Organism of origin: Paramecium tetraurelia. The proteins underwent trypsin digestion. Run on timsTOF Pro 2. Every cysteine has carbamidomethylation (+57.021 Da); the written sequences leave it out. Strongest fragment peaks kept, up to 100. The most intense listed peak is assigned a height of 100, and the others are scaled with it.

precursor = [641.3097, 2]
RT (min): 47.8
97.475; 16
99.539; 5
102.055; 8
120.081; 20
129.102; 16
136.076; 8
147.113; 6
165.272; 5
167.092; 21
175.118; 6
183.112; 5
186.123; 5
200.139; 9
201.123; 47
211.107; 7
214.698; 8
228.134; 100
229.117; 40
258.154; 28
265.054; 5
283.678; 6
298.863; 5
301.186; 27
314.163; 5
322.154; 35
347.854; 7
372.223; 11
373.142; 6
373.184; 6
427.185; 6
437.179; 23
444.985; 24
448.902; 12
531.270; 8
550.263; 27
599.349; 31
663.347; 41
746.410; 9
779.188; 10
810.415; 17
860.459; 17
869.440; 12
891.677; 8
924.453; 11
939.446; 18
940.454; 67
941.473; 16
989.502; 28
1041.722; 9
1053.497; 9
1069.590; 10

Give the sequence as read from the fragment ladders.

With m/z 641.3097 and charge 2+, the precursor has a neutral mass of 1280.605 Da.

y ions read from the C-terminal end; the starting point is water plus a proton (19.018):
y1 175.118: +156.100 = R
y2 322.154: +147.036 = M(+15.99)
y3 437.179: +115.025 = D
y4 550.263: +113.084 = L/I
y5 663.347: +113.084 = L/I
y6 810.415: +147.068 = F
y7 924.453: +114.038 = N
y8 1053.497: +129.044 = E
MH+ minus the last y ion: 228.12 = a gap that may be D + L/I, or E + V (this step gives no order)

Putting the steps together: [228.12 Da]ENFLLDM(+15.99)R. This is not a full sequence. L is written for L/I.

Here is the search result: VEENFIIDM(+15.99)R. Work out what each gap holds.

VE accounts for the 228.12 gap (calc. 228.111).
Its calculated mass is 1280.607 Da, and the precursor gives 1280.605.

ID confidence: near certain
Marked peaks: a2 at 201.123, y5 at 663.347, b2 at 229.117, y2 at 322.154, y5-64 at 599.349, y2-64 at 258.154, y8-64 at 989.502, y4 at 550.263, y3 at 437.179, imm. F at 120.081, y6 at 810.415, y7-64 at 860.459, y7 at 924.453, y8 at 1053.497, y6-64 at 746.410, imm. E at 102.055, b2-18 at 211.107, y1 at 175.118